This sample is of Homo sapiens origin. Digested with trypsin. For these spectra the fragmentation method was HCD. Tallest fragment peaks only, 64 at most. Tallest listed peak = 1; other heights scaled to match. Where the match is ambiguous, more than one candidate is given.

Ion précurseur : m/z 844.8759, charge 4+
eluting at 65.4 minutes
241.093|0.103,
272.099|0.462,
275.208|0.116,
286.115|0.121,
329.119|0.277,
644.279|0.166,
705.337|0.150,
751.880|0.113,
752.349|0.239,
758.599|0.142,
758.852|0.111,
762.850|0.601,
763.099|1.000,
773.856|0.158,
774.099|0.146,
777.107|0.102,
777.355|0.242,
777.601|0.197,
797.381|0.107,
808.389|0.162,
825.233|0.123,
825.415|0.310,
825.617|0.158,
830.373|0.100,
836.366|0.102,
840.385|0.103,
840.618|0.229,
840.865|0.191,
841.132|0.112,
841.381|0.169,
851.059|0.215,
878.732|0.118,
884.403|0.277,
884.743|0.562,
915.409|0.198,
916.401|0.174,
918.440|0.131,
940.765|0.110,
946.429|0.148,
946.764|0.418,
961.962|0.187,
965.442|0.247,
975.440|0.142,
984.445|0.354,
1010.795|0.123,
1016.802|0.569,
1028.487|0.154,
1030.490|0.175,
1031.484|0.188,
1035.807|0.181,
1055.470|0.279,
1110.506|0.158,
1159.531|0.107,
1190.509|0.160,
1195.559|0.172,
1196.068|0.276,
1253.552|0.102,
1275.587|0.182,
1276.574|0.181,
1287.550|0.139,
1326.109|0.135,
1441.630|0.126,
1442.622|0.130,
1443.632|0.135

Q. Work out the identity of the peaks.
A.
275.208: y_2 +KK
751.880: y_12++
825.415: y_13++ +F
918.440: y_14++ +W
961.962: y_15++ +S
1030.490: y_16++ +H
1110.506: y_17++ +C(cam)
1195.559: y_19++ +GL
797.381: y_19+++
1275.587: y_20++ +C(cam)
1326.109: y_21++ +T
884.403: y_21+++
946.429: y_22+++ +W
965.442: y_23+++ +G
984.445: y_24+++ +G
1016.802: y_25+++ +P
1035.807: y_26+++ +G
272.099: b_4
329.119: b_5 +G
840.385: parent-H2O++++
840.618: parent-NH3++++
840.865: parent-NH3++++ iso1
884.743: y_21+++ iso1
946.764: y_22+++ iso1
1196.068: y_19++ iso1

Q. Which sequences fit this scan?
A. (carb)-GGGGGPGGWTC(cam)GLC(cam)HSWFPERDEYVAHMKK
Chance of being right: 0.99
Other possibilities: none in contention

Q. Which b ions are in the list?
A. b4 and b5.

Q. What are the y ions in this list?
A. y2, y12, y13, y14, y15, y16, y17, y19, y20, y21, y22, y23, y24, y25 and y26.

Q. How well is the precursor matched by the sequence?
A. Calculated m/z 844.8763 implies an error of -0.5 ppm.